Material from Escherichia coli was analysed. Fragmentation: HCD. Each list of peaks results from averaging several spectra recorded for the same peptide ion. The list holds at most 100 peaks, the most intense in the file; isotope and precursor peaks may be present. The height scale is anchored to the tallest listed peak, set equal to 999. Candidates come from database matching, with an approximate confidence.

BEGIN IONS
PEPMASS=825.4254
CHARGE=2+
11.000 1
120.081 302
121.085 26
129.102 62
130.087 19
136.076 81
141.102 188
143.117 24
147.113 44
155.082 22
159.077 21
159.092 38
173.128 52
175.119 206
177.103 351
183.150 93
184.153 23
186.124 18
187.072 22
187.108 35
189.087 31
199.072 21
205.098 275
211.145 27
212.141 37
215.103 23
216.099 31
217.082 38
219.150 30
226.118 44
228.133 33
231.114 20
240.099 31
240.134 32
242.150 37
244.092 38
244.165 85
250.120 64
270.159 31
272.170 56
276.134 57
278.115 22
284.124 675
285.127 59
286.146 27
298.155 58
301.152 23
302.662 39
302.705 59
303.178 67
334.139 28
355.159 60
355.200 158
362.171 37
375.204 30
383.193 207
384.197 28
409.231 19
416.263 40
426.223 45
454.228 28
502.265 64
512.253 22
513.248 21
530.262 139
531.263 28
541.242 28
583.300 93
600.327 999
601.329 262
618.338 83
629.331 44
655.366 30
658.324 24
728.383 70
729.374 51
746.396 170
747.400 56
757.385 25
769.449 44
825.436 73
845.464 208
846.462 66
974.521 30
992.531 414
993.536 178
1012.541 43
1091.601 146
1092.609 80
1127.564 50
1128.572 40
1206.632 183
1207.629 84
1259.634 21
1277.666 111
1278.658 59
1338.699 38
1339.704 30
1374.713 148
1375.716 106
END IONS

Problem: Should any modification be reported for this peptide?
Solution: Yes, the peptide carries oxidation on W11.

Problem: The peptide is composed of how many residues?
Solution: 14 amino acid residues.

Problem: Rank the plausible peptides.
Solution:
1. GFAPADVFVQW[+15.9949]LQR | 0.99

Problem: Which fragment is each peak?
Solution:
175.119,y(1)
303.178,y(2)
416.263,y(3)
618.338,y(4)
746.396,y(5)
845.464,y(6)
992.531,y(7)
1091.601,y(8)
1206.632,y(9)
1277.666,y(10)
1374.713,y(11)
205.098,b(2)
276.134,b(3)
658.324,b(7)
600.327,y(4)-H2O
729.374,y(5)-NH3
541.242,b(6)-H2O
177.103,a(2)
825.436,precursor²⁺
240.134,internal APA
284.124,internal PAD
355.159,internal APAD
362.171,internal DVF
375.204,internal FVQ
383.193,internal PADV
530.262,internal PADVF
629.331,internal PADVFV
120.081,immonium F
159.092,immonium W
121.085,immonium F isotope
285.127,internal PAD isotope
384.197,internal PADV isotope
531.263,internal PADVF isotope
601.329,y(4)-H2O isotope
747.400,y(5) isotope
846.462,y(6) isotope
993.536,y(7) isotope
1092.609,y(8) isotope
1207.629,y(9) isotope
1278.658,y(10) isotope
1375.716,y(11) isotope

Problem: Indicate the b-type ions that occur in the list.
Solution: b2, b3 and b7.

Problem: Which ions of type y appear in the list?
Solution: y1, y2, y3, y4, y5, y6, y7, y8, y9, y10 and y11.

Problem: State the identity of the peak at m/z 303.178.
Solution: What appears at m/z 303.178 is y(2), namely the last 2 residues (QR), charge 1+.